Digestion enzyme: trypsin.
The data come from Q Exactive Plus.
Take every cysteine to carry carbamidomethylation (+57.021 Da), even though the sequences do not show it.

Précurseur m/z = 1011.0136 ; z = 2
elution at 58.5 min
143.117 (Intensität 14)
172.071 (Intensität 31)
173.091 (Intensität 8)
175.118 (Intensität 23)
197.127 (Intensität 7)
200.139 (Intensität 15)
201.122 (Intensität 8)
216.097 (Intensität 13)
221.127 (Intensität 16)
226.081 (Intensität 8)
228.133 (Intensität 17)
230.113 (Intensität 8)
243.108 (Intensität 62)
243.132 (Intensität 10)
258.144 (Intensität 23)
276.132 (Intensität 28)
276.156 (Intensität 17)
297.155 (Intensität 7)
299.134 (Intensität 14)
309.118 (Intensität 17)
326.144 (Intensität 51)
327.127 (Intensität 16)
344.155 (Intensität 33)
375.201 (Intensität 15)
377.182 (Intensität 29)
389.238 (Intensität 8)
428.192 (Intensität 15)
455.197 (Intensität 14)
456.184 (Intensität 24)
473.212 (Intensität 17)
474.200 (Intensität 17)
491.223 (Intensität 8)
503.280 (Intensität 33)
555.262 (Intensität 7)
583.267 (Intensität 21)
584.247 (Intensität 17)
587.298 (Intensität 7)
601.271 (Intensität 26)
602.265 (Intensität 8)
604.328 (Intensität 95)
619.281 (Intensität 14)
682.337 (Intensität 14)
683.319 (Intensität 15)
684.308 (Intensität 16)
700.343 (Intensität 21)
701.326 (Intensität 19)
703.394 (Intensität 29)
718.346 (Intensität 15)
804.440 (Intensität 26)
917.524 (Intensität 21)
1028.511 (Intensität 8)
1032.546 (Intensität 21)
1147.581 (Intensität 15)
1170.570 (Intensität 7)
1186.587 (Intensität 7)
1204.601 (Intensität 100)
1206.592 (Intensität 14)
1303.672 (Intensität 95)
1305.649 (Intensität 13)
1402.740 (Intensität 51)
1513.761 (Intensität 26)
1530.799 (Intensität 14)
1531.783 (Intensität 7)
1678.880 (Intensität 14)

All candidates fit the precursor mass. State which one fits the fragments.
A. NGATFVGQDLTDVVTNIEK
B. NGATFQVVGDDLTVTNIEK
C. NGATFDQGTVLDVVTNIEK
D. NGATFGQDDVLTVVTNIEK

B, sequence NGATFQVVGDDLTVTNIEK. Matching the b and y ions to the spectrum gives 10 for A, 19 for B, 10 for C and 10 for D.

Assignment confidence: near certain, 99%
Assigned peaks:
172.07  b(2)+
173.09  int(AT)
200.14  int(QV-CO)
201.12  int(TV)
216.10  int(TN)
226.08  b(3)-NH3+
228.13  int(QV)
230.11  int(GAT)
243.11  b(3)+
243.13  int(IE)
258.14  y(2)-H2O+
276.13  int(FQ)
276.16  y(2)+
326.14  b(4)-H2O+
327.13  b(4)-NH3+
344.16  b(4)+
375.20  int(FQV)
377.18  int(TFQ)
389.24  y(3)+
473.21  b(5)-H2O+
474.20  b(5)-NH3+
491.22  b(5)+
503.28  y(4)+
587.30  y(5)-NH3+
601.27  b(6)-H2O+
604.33  y(5)+
619.28  b(6)+
700.34  b(7)-H2O+
701.33  b(7)-NH3+
703.39  y(6)+
718.35  b(7)+
804.44  y(7)+
917.52  y(8)+
1032.55  y(9)+
1147.58  y(10)+
1186.59  y(11)-H2O+
1204.60  y(11)+
1303.67  y(12)+
1402.74  y(13)+
1513.76  y(14)-NH3+
1530.80  y(14)+